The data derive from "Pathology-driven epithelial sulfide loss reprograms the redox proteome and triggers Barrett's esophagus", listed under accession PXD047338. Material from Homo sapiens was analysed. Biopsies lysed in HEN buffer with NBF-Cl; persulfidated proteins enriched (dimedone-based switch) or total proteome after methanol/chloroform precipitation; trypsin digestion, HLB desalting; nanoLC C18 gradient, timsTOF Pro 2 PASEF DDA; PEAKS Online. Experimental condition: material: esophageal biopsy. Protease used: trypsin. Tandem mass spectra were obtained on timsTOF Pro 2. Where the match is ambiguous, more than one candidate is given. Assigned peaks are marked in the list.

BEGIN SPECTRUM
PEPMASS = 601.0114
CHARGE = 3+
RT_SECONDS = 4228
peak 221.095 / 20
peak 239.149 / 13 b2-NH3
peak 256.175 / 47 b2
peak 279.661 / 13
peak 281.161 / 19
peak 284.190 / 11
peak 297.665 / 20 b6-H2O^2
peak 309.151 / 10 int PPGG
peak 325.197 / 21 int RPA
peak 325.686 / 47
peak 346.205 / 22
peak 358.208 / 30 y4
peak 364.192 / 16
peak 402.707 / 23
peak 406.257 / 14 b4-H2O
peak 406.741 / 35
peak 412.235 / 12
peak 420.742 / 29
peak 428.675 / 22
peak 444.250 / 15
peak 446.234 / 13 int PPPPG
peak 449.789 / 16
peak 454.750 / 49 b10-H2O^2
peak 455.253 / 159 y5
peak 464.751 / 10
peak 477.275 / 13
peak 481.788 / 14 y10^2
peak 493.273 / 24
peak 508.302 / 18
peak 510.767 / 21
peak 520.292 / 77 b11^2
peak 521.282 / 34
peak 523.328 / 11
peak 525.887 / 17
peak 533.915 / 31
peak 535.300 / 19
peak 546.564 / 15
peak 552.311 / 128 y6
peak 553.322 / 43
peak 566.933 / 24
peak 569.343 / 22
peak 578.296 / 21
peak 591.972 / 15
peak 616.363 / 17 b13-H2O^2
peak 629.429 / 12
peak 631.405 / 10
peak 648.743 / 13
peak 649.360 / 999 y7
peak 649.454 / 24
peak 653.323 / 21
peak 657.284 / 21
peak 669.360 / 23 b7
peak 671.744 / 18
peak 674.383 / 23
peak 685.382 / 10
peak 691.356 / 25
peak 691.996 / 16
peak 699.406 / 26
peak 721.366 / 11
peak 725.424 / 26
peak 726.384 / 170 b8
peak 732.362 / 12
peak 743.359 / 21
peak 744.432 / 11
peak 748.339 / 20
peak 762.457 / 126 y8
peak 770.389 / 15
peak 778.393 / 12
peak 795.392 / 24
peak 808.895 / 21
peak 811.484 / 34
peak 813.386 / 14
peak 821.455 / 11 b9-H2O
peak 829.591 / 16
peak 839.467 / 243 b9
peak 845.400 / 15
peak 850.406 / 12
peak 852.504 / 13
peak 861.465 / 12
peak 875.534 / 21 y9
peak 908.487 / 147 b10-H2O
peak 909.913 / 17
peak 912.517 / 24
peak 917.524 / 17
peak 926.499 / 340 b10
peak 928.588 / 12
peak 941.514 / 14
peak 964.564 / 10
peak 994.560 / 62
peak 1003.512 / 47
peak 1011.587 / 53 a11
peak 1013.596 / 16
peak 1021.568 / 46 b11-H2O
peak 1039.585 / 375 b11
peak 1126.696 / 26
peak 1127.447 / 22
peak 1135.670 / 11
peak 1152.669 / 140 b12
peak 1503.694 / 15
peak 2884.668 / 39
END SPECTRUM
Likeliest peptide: VRPASTGGLSLLPPPPGGK [firm]
Mods: none
Theoretical neutral mass: 1800.0258 Da
Mass error: -7.4 ppm
Source protein: Adaptin ear-binding coat-associated protein 2 (NECAP2, Q9NVZ3)
Location: 177-195
Neutral mass: 1800.012 Da
Order not shown by the fragments: V1-R2, P3-G7, P16-K19